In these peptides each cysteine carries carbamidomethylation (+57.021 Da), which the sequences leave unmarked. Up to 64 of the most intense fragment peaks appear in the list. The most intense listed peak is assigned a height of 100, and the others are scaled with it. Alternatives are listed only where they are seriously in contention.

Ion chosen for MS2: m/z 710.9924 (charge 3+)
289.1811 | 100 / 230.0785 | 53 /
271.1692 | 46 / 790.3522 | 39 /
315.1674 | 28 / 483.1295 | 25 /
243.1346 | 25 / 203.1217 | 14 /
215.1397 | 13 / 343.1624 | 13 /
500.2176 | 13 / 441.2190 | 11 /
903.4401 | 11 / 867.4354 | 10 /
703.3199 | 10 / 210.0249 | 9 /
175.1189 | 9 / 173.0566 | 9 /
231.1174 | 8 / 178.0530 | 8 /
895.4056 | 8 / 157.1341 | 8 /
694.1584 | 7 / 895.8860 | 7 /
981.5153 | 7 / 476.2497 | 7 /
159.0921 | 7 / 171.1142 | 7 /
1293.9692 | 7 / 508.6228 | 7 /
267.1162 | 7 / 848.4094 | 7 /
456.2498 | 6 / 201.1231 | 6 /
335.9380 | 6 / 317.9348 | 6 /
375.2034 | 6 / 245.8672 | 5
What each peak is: b3+ (230.0785) | y6+ (790.3522) | a4+ (315.1674) | b4+ (343.1624) | y3+ (441.2190) | y7+ (903.4401) | y5+ (703.3199) | y1+ (175.1189) | b2+ (173.0566) | b5+ (456.2498)
First choice: N(+0.98)GGLLEMYDSFLSDFEHR (confident, 98%)
Molecular formula: C94H135N23O32S
Backbone bonds with an ion: 9 of 17
Protein match: 26S proteasome non-ATPase regulatory subunit 13 (NEMVEDRAFT_v1g79078, A7RF73)
Species: Nematostella vectensis
Stretches of unproven order: N1-G2, E6-F11, D14-F15, E16-H17

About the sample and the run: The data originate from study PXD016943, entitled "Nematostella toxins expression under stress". Sample source (organism): Nematostella vectensis. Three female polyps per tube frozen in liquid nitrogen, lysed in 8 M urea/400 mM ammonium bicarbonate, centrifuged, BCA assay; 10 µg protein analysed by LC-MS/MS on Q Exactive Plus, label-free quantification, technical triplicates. Sample conditions: material: whole polyps (3 females pooled); strain: North Carolina population; treatment: control (20 °C, normal conditions). The digesting enzyme was trypsin. Fragmentation technique: HCD.